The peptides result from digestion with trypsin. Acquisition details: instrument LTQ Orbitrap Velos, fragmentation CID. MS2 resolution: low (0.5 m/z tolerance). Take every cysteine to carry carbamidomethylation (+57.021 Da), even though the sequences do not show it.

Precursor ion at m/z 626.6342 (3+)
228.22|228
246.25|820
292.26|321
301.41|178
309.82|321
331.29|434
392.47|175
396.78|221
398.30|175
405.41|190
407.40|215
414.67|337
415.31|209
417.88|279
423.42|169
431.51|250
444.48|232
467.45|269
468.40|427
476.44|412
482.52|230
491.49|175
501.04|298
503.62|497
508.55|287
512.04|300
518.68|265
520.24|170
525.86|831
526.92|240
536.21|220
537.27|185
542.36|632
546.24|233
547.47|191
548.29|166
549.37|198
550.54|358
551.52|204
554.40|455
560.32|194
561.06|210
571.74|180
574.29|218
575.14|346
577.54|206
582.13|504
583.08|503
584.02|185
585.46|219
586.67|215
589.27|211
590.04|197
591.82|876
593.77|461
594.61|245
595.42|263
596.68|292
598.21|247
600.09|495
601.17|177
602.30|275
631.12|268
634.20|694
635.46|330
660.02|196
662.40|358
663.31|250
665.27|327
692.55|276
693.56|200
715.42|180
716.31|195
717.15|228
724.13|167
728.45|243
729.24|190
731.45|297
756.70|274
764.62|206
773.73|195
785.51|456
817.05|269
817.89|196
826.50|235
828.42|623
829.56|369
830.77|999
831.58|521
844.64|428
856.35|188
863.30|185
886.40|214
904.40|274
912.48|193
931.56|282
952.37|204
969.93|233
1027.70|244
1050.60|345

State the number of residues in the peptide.
Residue count: 17.

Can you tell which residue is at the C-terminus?
Arginine, written R.

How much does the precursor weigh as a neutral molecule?
1876.881 Da, where the mass equals 3 times (m/z − 1.00728).

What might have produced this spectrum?
AM[Oxidation]DNM[Oxidation]TVRVPEAVADAR
Posterior probability: 99%

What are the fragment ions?
* 830.77 = y15²⁺
* 591.82 = y11²⁺
* 525.86 = b9²⁺
* 246.25 = y2
* 542.36 = y10²⁺
* 828.42 = y8
* 554.40 = y15³⁺
* 476.44 = b8²⁺
* 829.56 = y8 isotope
* 1050.60 = b9
* 414.67 = y8²⁺
* 731.45 = y7
* 602.30 = y6
* 817.05 = b15²⁺
* 228.22 = y2-H2O
* 574.29 = b10²⁺
* 724.13 = b13²⁺

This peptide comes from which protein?
Adrenodoxin, mitochondrial (FDX1, P00258), residues 157 to 173 (shared; other genes: 1).

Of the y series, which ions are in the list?
y2, y6, y7, y8, y10, y11 and y15.